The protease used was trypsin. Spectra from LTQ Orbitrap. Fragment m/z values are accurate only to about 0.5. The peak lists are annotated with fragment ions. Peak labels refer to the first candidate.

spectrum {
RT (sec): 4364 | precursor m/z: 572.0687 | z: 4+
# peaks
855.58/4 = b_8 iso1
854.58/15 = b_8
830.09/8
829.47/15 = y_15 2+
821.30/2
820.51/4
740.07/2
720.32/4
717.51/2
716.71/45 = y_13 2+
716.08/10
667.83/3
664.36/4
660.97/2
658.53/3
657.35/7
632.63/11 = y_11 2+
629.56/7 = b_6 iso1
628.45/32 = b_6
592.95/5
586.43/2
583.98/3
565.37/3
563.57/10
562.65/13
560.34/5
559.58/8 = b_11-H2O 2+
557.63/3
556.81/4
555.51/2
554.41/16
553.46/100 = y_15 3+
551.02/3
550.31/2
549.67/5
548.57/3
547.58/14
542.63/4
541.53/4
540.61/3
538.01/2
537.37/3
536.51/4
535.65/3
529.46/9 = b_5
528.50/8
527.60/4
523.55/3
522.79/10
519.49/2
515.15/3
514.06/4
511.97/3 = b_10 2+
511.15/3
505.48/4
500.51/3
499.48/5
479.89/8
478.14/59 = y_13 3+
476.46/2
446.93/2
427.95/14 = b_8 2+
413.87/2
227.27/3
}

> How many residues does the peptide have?
The peptide is 21 residues long.

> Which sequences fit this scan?
K[+6.0201]PILAVPEPALADTHSEEISR[+6.0201]
Match probability: 0.98
Also possible: none close

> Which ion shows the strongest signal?
The peak at m/z 553.46 comes from y_15 3+, that is, the last 15 residues (PEPALADTHSEEISR), charge 3+.

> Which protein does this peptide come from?
Nucleoside transporter FUN26 (FUN26, P31381), residues 12 to 32.